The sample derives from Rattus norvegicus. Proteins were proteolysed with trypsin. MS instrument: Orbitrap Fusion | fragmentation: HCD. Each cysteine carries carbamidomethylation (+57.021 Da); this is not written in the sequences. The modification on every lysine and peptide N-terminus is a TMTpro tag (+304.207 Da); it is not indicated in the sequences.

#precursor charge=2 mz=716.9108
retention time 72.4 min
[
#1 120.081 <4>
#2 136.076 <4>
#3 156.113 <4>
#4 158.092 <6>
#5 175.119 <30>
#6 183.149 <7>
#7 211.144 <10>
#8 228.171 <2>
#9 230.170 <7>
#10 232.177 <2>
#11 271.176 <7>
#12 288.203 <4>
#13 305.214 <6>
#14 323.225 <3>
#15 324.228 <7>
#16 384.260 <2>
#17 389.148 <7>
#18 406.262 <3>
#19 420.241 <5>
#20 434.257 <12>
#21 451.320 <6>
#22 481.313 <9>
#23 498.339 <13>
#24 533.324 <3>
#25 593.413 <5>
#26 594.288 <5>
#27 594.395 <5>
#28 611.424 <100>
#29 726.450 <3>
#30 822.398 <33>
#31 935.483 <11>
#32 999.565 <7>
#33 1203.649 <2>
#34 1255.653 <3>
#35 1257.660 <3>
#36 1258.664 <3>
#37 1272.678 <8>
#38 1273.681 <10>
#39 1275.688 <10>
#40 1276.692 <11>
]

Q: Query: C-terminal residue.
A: It is arginine (R).

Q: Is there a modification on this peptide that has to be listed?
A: No modifications to list.

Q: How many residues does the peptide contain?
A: Its length is 9 residues.

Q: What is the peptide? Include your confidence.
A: ECLDLPLLR
Estimated probability: 99%
Next best: none

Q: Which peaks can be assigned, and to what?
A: y1-NH3 = 158.092; y1 = 175.119; int(LP-CO) = 183.149; int(LP) = 211.144; y2-NH3 = 271.176; y2 = 288.203; cleaved tag = 305.214; int(LPL) = 324.228; y3-NH3 = 384.260; int(CLD) = 389.148; a1 = 406.262; b1 = 434.257; y4-NH3 = 481.313; y4 = 498.339; b2 = 594.288; y5-NH3 = 594.395; y5 = 611.424; y6 = 726.450; b4 = 822.398; b5 = 935.483; y8 = 999.565